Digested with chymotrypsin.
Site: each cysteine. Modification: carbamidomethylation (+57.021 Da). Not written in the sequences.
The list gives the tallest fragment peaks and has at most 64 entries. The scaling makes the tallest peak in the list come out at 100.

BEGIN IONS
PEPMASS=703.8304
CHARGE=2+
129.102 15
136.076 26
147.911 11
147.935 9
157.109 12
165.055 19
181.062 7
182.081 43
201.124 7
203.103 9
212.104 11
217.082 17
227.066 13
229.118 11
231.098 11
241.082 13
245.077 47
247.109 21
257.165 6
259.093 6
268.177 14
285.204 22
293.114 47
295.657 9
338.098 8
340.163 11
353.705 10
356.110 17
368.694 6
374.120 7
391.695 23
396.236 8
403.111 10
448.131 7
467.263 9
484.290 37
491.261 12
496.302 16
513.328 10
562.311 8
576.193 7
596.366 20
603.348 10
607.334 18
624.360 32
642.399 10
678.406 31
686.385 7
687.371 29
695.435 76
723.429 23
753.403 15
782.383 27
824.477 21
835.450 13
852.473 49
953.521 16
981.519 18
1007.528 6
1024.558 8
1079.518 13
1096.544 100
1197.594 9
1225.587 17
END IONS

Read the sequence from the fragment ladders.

At charge 2+, a precursor m/z of 703.8304 gives a neutral mass of 1405.646 Da.

b series, read from the N-terminus, beginning at a proton (1.007):
b2 285.204: +284.197 = a gap that fits K + R (order open)
b4 496.302: +211.098 = a gap that fits N + P (order open)
b5 624.360: +128.058 = Q
b6 723.429: +99.069 = V
b7 852.473: +129.044 = E
b8 981.519: +129.046 = E
b9 1096.544: +115.025 = D
b10 1225.587: +129.043 = E
Going from the last b ion to the whole peptide (MH+ minus water): 163.06 = Y

Together the steps give [gap 284.197][gap 211.098]QVEEDEY, with each open stretch written as its mass.

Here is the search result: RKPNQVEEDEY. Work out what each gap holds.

284.197 Da is RK, whose residues add up to 284.196.
211.098 Da is PN, whose residues add up to 211.096.
The whole peptide comes to 1405.647 Da, against 1405.646 measured.

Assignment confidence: very strong
Assignments:
  182.081 y_1+
  285.204 b_2+
  496.302 b_4+
  624.360 b_5+
  723.429 b_6+
  852.473 b_7+
  981.519 b_8+
  491.261 b_8++
  1096.544 b_9+
  1225.587 b_10+
  293.114 y_2-H2O+
  268.177 b_2-NH3+
  607.334 b_5-NH3+
  353.705 b_6-NH3++
  835.450 b_7-NH3+
  1079.518 b_9-NH3+
  596.366 a_5+
  695.435 a_6+
  824.477 a_7+
  953.521 a_8+
  1197.594 a_10+
  201.124 int VE-CO
  212.104 int PN
  217.082 int ED-CO
  227.066 int ED-H2O
  229.118 int VE
  231.098 int EE-CO
  241.082 int EE-H2O
  245.077 int ED
  259.093 int EE
  340.163 int PNQ
  356.110 int EED-H2O
  374.120 int EED
  136.076 immonium Y